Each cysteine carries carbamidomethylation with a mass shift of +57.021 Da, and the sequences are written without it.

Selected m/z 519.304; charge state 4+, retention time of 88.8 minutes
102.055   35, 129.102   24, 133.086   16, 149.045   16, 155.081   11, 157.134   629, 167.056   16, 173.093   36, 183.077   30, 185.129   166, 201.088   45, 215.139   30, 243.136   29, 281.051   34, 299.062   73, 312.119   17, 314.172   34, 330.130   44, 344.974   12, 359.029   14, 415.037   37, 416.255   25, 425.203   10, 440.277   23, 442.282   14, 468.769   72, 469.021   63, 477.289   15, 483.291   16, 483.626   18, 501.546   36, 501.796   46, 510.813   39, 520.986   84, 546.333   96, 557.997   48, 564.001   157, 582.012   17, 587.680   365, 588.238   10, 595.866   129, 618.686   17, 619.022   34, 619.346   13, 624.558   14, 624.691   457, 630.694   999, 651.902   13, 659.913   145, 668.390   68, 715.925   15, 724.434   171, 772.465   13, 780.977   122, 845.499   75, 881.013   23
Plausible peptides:
  AIEAELEKVAHQLQALRR-(-0.98) - 99%
Elemental formula: C90H156N30O26
Monoisotopic mass: 2073.1807 Da
Matched intensity: 78%
Order taken from the database: Q12-R18
Peak labels: 442.282 -> y7^2; 510.813 -> y8^2; 546.333 -> y9^2; 595.866 -> y10^2; 659.913 -> y11^2; 440.277 -> y11^3; 724.434 -> y12^2; 483.291 -> y12^3; 780.977 -> y13^2; 520.986 -> y13^3; 845.499 -> y14^2; 564.001 -> y14^3; 881.013 -> y15^2; 587.680 -> y15^3; 630.694 -> y16^3; 668.390 -> y17^3; 501.546 -> y17^4; 185.129 -> b2; 314.172 -> b3; 715.925 -> y12-NH3^2; 772.465 -> y13-NH3^2; 157.134 -> a2; 173.093 -> int. EA-CO; 183.077 -> int. EA-H2O; 201.088 -> int. EA; 215.139 -> int. IE-CO; 243.136 -> int. IE; 312.119 -> int. EAE-H2O; 330.130 -> int. EAE; 102.055 -> imm(E); 483.626 -> y12^3 13C; 501.796 -> y17^4 13C

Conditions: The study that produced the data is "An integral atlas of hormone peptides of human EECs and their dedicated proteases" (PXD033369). This one is from Homo sapiens. Sample conditions: genotype: wild type. Protease digestion: not performed. Instrument of acquisition: Orbitrap Exploris 480.